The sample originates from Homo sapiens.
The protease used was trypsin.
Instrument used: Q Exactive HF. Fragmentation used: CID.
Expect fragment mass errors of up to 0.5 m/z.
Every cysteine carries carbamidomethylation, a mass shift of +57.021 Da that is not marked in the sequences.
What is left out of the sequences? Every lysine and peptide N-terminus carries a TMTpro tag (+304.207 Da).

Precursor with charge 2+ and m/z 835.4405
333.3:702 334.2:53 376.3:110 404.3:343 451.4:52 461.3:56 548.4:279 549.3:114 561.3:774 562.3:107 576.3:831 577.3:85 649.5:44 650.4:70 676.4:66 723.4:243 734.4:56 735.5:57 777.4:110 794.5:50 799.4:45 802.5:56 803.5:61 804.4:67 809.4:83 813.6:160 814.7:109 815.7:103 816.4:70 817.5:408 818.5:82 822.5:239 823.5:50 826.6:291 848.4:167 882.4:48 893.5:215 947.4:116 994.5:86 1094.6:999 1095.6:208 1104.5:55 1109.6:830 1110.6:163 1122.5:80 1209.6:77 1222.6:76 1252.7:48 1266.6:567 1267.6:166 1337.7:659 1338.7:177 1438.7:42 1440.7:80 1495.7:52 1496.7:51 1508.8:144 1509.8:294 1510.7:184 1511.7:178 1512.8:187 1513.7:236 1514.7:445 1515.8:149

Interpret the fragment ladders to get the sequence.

With m/z 835.4405 and charge 2+, the precursor has a neutral mass of 1668.866 Da.

Start at 19.018 (water plus a proton) and follow the y series from the C-terminus:
y ion 333.3: +314.3 = possibly Q + W (order not shown)
y ion 561.3: +228.0 = possibly D + L/I, or E + V, or M + P, or N + N (order not shown)
y ion 676.4: +115.1 = D
y ion 777.4: +101.0 = T
y ion 848.4: +71.0 = A
y ion 947.4: +99.0 = V
y ion 1094.6: +147.2 = F
y ion 1209.6: +115.0 = D
y ion 1266.6: +57.0 = G
From the last y ion to the intact peptide (MH+): 403.3 = V with the terminal +304.21

Reading from the N-terminal end, the b series starts at a proton (1.007):
b1 404.3: +403.3 = V with the terminal +304.21
b2 461.3: +57.0 = G
b3 576.3: +115.0 = D
b4 723.4: +147.1 = F
b5 822.5: +99.1 = V
b6 893.5: +71.0 = A
b7 994.5: +101.0 = T
b8 1109.6: +115.1 = D
b9 1222.6: +113.0 = L/I
b10 1337.7: +115.1 = D
b11 1438.7: +101.0 = T
b12 1495.7: +57.0 = G
Interval from the last b ion to the full peptide (MH+ less H2O): 156.2 = R

The matched sequence, VGDFVATDLDTGR, has a theoretical mass of 1668.864 Da. Note that the steps do not separate L from I.

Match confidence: 0.99
Ion assignments:
333.3: y3
376.3: a1
404.3: b1
461.3: b2
548.4: a3
561.3: y5
562.3: y5 M+1
576.3: b3
577.3: b3 M+1
676.4: y6
723.4: b4
777.4: y7
794.5: a5
804.4: b5-H2O
822.5: b5
823.5: b5 M+1
826.6: precursor-H2O^2
848.4: y8
893.5: b6
947.4: y9
994.5: b7
1094.6: y10
1095.6: y10 M+1
1109.6: b8
1110.6: b8 M+1
1209.6: y11
1222.6: b9
1266.6: y12
1267.6: y12 M+1
1337.7: b10
1338.7: b10 M+1
1438.7: b11
1495.7: b12
1496.7: b12 M+1